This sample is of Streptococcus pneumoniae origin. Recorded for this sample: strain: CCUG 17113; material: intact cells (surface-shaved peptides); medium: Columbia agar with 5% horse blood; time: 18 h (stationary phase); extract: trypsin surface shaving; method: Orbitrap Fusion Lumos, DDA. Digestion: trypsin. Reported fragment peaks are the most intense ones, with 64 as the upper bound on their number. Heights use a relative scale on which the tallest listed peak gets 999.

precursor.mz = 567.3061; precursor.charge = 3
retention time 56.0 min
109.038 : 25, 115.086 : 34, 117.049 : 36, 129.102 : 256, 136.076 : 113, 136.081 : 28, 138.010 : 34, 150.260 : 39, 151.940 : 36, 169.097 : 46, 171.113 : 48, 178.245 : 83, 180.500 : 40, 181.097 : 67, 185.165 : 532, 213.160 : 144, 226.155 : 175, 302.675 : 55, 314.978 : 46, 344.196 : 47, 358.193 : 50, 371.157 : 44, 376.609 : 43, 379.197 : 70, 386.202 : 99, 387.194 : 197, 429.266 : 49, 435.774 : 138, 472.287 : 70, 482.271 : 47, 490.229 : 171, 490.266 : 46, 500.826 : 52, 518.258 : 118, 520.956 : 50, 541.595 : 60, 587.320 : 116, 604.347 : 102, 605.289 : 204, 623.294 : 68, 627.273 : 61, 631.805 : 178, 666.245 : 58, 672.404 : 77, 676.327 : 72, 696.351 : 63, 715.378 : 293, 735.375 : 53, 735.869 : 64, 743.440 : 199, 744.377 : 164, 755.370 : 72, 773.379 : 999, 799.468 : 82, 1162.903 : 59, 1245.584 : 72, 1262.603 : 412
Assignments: y(7) = 773.379, a(2) = 185.165, y(11) = 1262.603, int(PKPTYQ) = 715.378, y(1)-H2O = 129.102, y(5) = 605.289, y(7)²⁺ = 387.194, y(11)²⁺ = 631.805, int(PK) = 226.155, int(PTYQ) = 490.229, y(13)²⁺ = 744.377, b(2) = 213.160, y(4) = 518.258, int(PKPTY) = 587.320, Y immonium = 136.076, y(3)-NH3 = 386.202, b(7) = 799.468, y(6) = 676.327, y(7)-H2O = 755.370, y(11)-NH3 = 1245.584, y(11)-NH3²⁺ = 623.294, y(13)-NH3²⁺ = 735.869, int(PASDQQ) = 627.273, y(13)-H2O²⁺ = 735.375, int(KPTY) = 490.266, int(PA) = 169.097, int(PASD) = 371.157
Candidate: VLPKPTYQPASDQQK
Assignment confidence: 0.50
Could also be: VIPKPTYQPASDQQK (confidence 0.50)
Precursor neutral mass: 1698.896 Da